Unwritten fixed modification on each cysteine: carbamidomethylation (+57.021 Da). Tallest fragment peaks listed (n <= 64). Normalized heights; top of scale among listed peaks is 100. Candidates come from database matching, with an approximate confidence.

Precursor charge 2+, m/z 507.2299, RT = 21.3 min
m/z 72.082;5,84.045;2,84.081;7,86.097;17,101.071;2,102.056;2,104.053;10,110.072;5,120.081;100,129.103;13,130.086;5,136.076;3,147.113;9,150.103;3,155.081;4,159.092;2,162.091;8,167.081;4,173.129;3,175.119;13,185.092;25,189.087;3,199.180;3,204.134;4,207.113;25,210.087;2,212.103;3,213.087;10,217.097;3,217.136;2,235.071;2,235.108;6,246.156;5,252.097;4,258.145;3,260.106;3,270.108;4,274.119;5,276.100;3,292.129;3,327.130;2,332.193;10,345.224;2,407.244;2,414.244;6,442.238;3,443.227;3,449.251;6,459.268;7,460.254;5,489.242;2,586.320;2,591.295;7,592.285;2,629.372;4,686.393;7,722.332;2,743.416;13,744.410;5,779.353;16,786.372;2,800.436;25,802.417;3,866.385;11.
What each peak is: 147.113 is y1 +K, 332.193 is y3 +GQ, 460.254 is y4 +Q, 591.295 is y5 +M, 722.332 is y6 +M, 779.353 is y7 +G, 866.385 is y8 +S, 235.108 is b2 +FS, 292.129 is b3 +G, 129.103 is y1-H2O, 130.086 is y1-NH3, 258.145 is y2-NH3, 442.238 is y4-H2O, 443.227 is y4-NH3, 217.097 is b2-H2O, 274.119 is b3-H2O, 207.113 is a2, 260.106 is MQ internal, 276.100 is SGM internal, 84.045 is immonium Q-NH3, 84.081 is immonium K-NH3, 101.071 is immonium Q, 104.053 is immonium M, 120.081 is immonium F
Leading candidate: FSGMMQGQK
How sure: 99%
Mods: none; Monoisotopic mass: 1012.4470 Da; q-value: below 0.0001; Taxon: Myxococcus xanthus; Observed mass: 1012.445 Da; Order not shown by the fragments: G7-Q8
Probable second peptide in the scan: DPGGGGINVAR, 2+, precursor 506.76. Ions: 175.119 is y1, 213.087 is b2, 246.156 is y2, 270.108 is b3, 327.130 is b4, 345.224 is y3, 459.268 is y4, 629.372 is y6, 686.393 is y7, 743.416 is y8, 800.436 is y9

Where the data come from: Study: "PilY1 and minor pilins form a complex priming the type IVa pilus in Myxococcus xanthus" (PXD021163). The specimen is from Myxococcus xanthus DK 1622. Sample details: strain: DK1622 derivative. Digestion was done with trypsin. Instrument for these spectra: Q Exactive.